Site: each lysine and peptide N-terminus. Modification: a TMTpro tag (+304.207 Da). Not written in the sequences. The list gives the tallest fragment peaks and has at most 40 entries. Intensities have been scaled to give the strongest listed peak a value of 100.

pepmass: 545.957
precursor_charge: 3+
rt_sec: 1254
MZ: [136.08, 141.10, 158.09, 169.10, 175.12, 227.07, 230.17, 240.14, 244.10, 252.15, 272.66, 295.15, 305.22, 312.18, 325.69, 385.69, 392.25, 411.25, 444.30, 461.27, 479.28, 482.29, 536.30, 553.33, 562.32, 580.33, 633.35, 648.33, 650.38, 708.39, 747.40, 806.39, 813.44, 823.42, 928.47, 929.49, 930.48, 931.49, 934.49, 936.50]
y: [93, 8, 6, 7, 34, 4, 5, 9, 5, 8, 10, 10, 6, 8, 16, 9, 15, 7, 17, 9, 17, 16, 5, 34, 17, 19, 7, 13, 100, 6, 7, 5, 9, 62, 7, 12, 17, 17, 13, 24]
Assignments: 175.12: y1 +R, 312.18: y2 +H, 411.25: y3 +V, 482.29: y4 +A, 553.33: y5 +A, 650.38: y6 +P, 325.69: y6(2+), 813.44: y7 +Y, 928.47: y8 +D, 392.25: b1 +S, 479.28: b2 +S, 580.33: b3 +T, 708.39: b4 +Q, 823.42: b5 +D, 158.09: y1-NH3, 295.15: y2-NH3, 536.30: y5-NH3, 633.35: y6-NH3, 461.27: b2-H2O, 562.32: b3-H2O, 806.39: b5-NH3, 141.10: PA-CO internal, 169.10: PA internal, 240.14: PAA internal, 244.10: QD internal, 136.08: Y immonium, 305.22: whole tag
Plausible peptides:
- SSTQDYPAAVHR 0.99
PTMs: only the fixed ones
Molecular formula: C64[13C]7H111N19[15N]2O23
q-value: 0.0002
Precursor neutral mass: 1634.849 Da
Order not shown by the fragments: none

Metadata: Sample organism: Mus musculus. Sample details: run type: fraction series; material: neocortex; fraction: basic pH fraction 42. Digestion protease: trypsin. Tandem mass spectra were obtained on Orbitrap Exploris 480 by means of HCD fragmentation.